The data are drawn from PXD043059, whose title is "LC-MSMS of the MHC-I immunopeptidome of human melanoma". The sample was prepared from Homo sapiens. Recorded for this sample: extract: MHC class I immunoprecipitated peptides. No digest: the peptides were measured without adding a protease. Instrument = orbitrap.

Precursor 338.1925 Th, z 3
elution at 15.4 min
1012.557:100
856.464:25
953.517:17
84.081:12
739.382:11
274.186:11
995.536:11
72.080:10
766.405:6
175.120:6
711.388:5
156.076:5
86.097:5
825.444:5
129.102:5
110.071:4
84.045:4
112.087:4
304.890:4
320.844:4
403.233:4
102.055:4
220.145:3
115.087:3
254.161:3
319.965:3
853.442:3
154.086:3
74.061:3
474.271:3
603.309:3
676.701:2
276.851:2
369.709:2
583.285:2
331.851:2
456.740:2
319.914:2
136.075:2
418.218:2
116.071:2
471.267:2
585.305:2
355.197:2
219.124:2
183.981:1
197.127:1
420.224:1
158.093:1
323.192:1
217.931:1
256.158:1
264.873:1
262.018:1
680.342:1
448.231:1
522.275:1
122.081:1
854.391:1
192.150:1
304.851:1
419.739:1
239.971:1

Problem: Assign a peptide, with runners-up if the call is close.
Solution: RPREAEVR
Estimated confidence: almost certain
Competing matches: none close

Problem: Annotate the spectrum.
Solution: 856.464 y7, 739.382 b6, 274.186 y2, 72.080 Imm-V, 175.120 y1, 711.388 a6, 84.045 Imm-E-H2O, 112.087 Imm-R-NH3, 403.233 y3, 102.055 Imm-E, 254.161 b2, 474.271 y4, 603.309 y5, 583.285 internal PREAE, 585.305 y5-H2O, 420.224 y7-NH3^2, 158.093 y1-NH3, 522.275 b4-NH3